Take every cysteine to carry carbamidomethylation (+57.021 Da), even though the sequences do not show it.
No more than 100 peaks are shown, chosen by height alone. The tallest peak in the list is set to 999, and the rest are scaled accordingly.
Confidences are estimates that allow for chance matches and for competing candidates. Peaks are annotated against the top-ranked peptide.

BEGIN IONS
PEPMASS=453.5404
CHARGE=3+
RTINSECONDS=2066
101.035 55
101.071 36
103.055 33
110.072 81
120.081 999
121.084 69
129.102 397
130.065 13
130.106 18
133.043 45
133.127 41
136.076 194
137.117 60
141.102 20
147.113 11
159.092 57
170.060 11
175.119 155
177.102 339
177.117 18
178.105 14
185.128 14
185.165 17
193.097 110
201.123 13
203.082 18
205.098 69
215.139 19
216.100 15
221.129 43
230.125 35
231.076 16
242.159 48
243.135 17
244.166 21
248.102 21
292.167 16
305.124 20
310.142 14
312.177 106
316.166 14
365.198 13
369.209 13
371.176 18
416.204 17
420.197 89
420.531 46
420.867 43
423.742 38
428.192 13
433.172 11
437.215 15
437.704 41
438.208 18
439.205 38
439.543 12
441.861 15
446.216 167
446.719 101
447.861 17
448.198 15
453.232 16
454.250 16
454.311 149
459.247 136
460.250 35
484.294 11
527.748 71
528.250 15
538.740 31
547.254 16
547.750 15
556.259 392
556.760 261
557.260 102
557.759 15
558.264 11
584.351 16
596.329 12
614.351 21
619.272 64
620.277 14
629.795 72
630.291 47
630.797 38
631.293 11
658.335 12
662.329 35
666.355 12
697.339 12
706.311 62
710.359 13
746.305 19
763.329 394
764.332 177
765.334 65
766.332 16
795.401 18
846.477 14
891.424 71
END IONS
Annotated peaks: {"175.119": "y1 +R", "312.177": "y2 +H", "459.247": "y3 +F", "230.125": "y3^2", "619.272": "y4 +C", "310.142": "y4^2", "706.311": "y5 +S", "763.329": "y6 +G", "891.424": "y7 +K", "446.216": "y7^2", "527.748": "y8^2 +Y", "556.259": "y9^2 +G", "371.176": "y9^3", "629.795": "y10^2 +F", "420.197": "y10^3", "101.035": "b1 +(carb)-G", "248.102": "b2 +F", "305.124": "b3 +G", "746.305": "y6-NH3", "437.215": "y7-H2O^2", "437.704": "y7-NH3^2", "547.254": "y9-H2O^2", "447.861": "precursor-NH3^3", "177.102": "FG-CO internal", "205.098": "FG internal", "292.167": "YK internal", "110.072": "immonium H", "120.081": "immonium F", "133.043": "immonium C(cam)", "136.076": "immonium Y", "121.084": "immonium F isotope", "178.105": "FG-CO internal isotope", "420.531": "y10^3 isotope", "420.867": "y10^3 2nd isotope", "438.208": "y7-NH3^2 isotope", "446.719": "y7^2 isotope", "448.198": "precursor-NH3^3 isotope", "460.250": "y3 isotope", "528.250": "y8^2 isotope", "547.750": "y9-H2O^2 isotope", "556.760": "y9^2 isotope", "557.260": "y9^2 2nd isotope", "557.759": "y9^2 3rd isotope", "620.277": "y4 isotope", "764.332": "y6 isotope", "765.334": "y6 2nd isotope", "766.332": "y6 3rd isotope"}
Likeliest peptide: (carb)-GFGYKGSCFHR
Estimated probability: 99%
Modified residues: carbamylation on the N-terminus | Molecular formula: C60H83N19O16S | Theoretical neutral mass: 1357.5986 Da | Error: +0.6 ppm | Source protein: Peptidyl-prolyl cis-trans isomerase A (PPIA, P62937) | Order taken from the database: none

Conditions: Source species: Homo sapiens. The sample: extract: whole proteome; method: triplex SILAC (light/medium/heavy), basic reversed-phase fractionation, Q Exactive; silac mix: light DMSO, medium lenalidomide 1 uM, heavy lenalidomide 10 uM; fraction: 05. Proteins were digested with trypsin. The data were collected using HCD fragmentation.